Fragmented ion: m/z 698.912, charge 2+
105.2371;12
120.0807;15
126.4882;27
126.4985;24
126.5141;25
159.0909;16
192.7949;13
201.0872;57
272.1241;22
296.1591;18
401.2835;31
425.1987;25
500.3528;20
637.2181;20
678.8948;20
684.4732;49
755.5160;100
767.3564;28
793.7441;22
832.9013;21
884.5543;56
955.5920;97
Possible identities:
1. QLAEAEAALVLLR: firm, 99%
PTMs: none | Explained intensity: 70% | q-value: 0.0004 | Species: Sordaria macrospora | Observed mass: 1395.809 Da
Peak identities: 401.2835 (y3) | 500.3528 (y4) | 684.4732 (y6) | 755.5160 (y7) | 884.5543 (y8) | 955.5920 (y9) | 296.1591 (b3-NH3) | 425.1987 (b4-NH3) | 767.3564 (b8-NH3) | 201.0872 (internal AE) | 272.1241 (internal AEA)

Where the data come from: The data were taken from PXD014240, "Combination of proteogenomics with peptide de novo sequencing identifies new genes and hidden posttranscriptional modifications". Organism of origin: Sordaria macrospora. Sample conditions: strain: R19027 (wild type); genotype: wild type; genome: PRJNA391581; material: mycelium; time: 7 days; medium: BMM liquid medium; method: trypsin digestion, pH 8. Digestion: trypsin.